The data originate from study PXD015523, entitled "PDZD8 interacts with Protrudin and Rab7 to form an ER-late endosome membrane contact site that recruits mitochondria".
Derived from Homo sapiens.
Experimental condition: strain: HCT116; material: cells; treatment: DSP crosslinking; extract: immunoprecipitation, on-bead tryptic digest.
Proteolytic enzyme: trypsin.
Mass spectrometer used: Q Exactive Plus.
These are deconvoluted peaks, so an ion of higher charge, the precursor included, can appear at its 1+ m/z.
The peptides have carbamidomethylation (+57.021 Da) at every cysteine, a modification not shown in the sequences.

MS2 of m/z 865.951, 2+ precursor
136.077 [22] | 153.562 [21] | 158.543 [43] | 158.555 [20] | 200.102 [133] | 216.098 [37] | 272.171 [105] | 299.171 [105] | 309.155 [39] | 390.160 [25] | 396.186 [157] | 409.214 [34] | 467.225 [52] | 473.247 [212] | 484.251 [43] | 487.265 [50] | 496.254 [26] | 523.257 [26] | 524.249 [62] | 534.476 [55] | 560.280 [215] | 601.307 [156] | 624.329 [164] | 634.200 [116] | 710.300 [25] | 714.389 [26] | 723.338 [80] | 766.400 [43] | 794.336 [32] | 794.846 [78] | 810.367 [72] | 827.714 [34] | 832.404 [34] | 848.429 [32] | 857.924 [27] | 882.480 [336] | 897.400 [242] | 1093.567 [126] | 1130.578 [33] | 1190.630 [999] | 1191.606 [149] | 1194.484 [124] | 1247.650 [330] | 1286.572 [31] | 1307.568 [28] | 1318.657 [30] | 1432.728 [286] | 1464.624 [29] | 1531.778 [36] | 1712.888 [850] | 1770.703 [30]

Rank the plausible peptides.
QAVGGAGPPNPAINGSAPR (99%)

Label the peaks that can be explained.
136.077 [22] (unassigned) | 153.562 [21] (unassigned) | 158.543 [43] (unassigned) | 158.555 [20] (unassigned) | 200.102 [133] (b2) | 216.098 [37] (int(GSA)) | 272.171 [105] (y2) | 299.171 [105] (b3) | 309.155 [39] (int(PPN)) | 390.160 [25] (unassigned) | 396.186 [157] (b5-17) | 409.214 [34] (unassigned) | 467.225 [52] (b6-17) | 473.247 [212] (unassigned) | 484.251 [43] (b6) | 487.265 [50] (y5) | 496.254 [26] (unassigned) | 523.257 [26] (b7-18) | 524.249 [62] (b7-17) | 534.476 [55] (unassigned) | 560.280 [215] (unassigned) | 601.307 [156] (y6) | 624.329 [164] (y13^2+) | 634.200 [116] (unassigned) | 710.300 [25] (unassigned) | 714.389 [26] (y7) | 723.338 [80] (unassigned) | 766.400 [43] (y17^2+) | 794.336 [32] (unassigned) | 794.846 [78] (unassigned) | 810.367 [72] (unassigned) | 827.714 [34] (unassigned) | 832.404 [34] (b10-17) | 848.429 [32] (unassigned) | 857.924 [27] (unassigned) | 882.480 [336] (y9) | 897.400 [242] (unassigned) | 1093.567 [126] (y11) | 1130.578 [33] (unassigned) | 1190.630 [999] (y12) | 1191.606 [149] (unassigned) | 1194.484 [124] (unassigned) | 1247.650 [330] (y13) | 1286.572 [31] (unassigned) | 1307.568 [28] (unassigned) | 1318.657 [30] (unassigned) | 1432.728 [286] (y16) | 1464.624 [29] (unassigned) | 1531.778 [36] (y17) | 1712.888 [850] (unassigned) | 1770.703 [30] (unassigned)